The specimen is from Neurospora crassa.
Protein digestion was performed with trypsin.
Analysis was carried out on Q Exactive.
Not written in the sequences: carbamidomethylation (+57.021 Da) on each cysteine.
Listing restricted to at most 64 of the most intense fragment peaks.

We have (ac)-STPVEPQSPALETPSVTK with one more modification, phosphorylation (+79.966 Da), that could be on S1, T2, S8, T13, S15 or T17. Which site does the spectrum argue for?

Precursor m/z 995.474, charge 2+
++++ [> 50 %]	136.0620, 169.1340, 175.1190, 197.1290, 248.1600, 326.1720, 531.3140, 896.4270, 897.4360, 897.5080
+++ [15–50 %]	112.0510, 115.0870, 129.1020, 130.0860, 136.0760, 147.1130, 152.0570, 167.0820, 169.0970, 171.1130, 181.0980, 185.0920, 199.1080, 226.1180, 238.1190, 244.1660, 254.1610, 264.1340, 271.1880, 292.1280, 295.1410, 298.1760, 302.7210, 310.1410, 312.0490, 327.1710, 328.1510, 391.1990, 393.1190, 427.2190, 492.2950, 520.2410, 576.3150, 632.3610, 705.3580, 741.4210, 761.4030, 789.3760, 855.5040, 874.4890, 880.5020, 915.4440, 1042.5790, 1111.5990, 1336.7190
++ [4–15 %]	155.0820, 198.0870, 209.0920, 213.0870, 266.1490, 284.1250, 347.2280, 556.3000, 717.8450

The modified residue is S8: (ac)-STPVEPQS(ph)PALETPSVTK. The observation of y6 at 632.3610, y7 at 761.4030 and y10 at 1042.5790 is consistent with S8 and inconsistent with T13. The assignment to S8 agrees with b3 at 328.1510, b4 at 427.2190 and y13++ at 717.8450, while the assignment to T2 does not. When tested against b3 at 328.1510, b4 at 427.2190 and y13++ at 717.8450, the placement at S8 holds and the placement at S1 does not.

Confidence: 99%
Matched peaks:
- 147.1130: y1
- 248.1600: y2
- 347.2280: y3
- 531.3140: y5
- 632.3610: y6
- 761.4030: y7
- 874.4890: y8
- 1042.5790: y10
- 717.8450: y13++
- 328.1510: b3
- 427.2190: b4
- 129.1020: y1-H2O
- 130.0860: y1-NH3
- 1111.5990: y11-H3PO4
- 556.3000: y11-H3PO4++
- 1336.7190: y13-H3PO4
- 213.0870: b2-H2O
- 310.1410: b3-H2O
- 298.1760: int TPV
- 326.1720: int PVE
- 393.1190: int PQS(ph)